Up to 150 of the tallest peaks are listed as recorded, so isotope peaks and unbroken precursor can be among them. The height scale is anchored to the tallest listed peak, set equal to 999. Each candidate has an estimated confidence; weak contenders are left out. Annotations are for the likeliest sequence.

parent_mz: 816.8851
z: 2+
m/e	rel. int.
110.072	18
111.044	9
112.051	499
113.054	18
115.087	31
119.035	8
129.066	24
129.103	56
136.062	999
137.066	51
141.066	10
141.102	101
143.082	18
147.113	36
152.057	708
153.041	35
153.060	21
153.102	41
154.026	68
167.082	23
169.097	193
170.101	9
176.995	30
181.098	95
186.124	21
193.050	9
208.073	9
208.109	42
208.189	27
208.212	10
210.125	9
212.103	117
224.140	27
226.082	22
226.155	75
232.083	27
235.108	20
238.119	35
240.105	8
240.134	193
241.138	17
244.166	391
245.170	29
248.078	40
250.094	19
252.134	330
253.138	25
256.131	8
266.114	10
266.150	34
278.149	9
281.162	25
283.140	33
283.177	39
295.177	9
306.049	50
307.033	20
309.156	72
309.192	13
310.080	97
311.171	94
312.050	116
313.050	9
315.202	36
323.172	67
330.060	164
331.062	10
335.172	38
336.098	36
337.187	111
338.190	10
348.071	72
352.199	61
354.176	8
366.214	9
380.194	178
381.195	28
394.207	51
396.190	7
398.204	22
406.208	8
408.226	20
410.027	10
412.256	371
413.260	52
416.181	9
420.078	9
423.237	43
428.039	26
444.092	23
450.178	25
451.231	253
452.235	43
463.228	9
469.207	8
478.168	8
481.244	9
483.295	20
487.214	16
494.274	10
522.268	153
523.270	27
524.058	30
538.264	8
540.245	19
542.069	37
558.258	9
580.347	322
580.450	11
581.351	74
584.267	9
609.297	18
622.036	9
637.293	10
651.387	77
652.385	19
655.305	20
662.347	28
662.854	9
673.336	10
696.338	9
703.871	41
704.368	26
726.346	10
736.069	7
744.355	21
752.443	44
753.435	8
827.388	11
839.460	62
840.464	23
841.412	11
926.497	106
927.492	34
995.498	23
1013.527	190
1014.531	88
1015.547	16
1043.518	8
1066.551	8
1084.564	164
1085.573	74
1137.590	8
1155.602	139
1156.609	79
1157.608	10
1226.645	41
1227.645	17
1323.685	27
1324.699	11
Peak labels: [(147.113, "y1 +K"), (244.166, "y2 +P"), (315.202, "y3 +A"), (412.256, "y4 +P"), (483.295, "y5 +A"), (580.347, "y6 +P"), (651.387, "y7 +A"), (839.460, "y9 +ST"), (926.497, "y10 +S"), (1013.527, "y11 +S"), (1084.564, "y12 +A"), (1155.602, "y13 +A"), (1226.645, "y14 +A"), (1323.685, "y15 +P"), (662.347, "y15²⁺"), (129.066, "b2 +AG"), (310.080, "b3 +T(ph)"), (478.168, "b5 +PA"), (129.103, "y1-H2O"), (226.155, "y2-H2O"), (1066.551, "y12-H2O"), (1137.590, "y13-H2O"), (703.871, "y16-H3PO4²⁺"), (212.103, "b3-H3PO4"), (309.156, "b4-H3PO4"), (380.194, "b5-H3PO4"), (451.231, "b6-H3PO4"), (522.268, "b7-H3PO4"), (609.297, "b8-H3PO4"), (696.338, "b9-H3PO4"), (450.178, "a5"), (240.134, "PAA internal"), (266.150, "PAP internal"), (311.171, "PAAA internal"), (336.098, "GT(ph)P internal"), (337.187, "APAP internal"), (398.204, "PAAAS internal"), (241.138, "PAA internal M+1"), (245.170, "y2 M+1"), (338.190, "APAP internal M+1"), (381.195, "b5-H3PO4 M+1"), (413.260, "y4 M+1"), (452.235, "b6-H3PO4 M+1"), (523.270, "b7-H3PO4 M+1"), (581.351, "y6 M+1"), (652.385, "y7 M+1"), (662.854, "y15²⁺ M+1"), (704.368, "y16-H3PO4²⁺ M+1"), (840.464, "y9 M+1"), (927.492, "y10 M+1"), (1014.531, "y11 M+1"), (1085.573, "y12 M+1"), (1156.609, "y13 M+1"), (1157.608, "y13 M+2"), (1227.645, "y14 M+1"), (1324.699, "y15 M+1")]
Candidate peptides:
* AGT(ph)PAAASSSTAPAPAPK: 99%
Modifications: phosphorylation on T3
Monoisotopic mass: 1631.7556 Da
Share of listed intensity explained: 46%
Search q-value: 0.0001
Protein match: Structural maintenance of chromosomes protein 4 (NCU09063, Q7S1T6)
Protein's organism: Neurospora crassa
Measured neutral mass: 1631.756 Da
Order not fixed by the main ion series: A1-G2, S10-T11

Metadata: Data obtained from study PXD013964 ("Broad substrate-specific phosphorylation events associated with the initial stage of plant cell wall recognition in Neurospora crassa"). The sample is from Neurospora crassa. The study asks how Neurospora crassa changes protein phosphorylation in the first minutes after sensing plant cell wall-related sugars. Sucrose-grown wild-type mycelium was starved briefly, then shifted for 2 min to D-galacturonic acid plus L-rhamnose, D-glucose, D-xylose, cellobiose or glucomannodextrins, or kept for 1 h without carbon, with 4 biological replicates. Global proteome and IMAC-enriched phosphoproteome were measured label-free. Enzyme: trypsin. MS instrument: Q Exactive.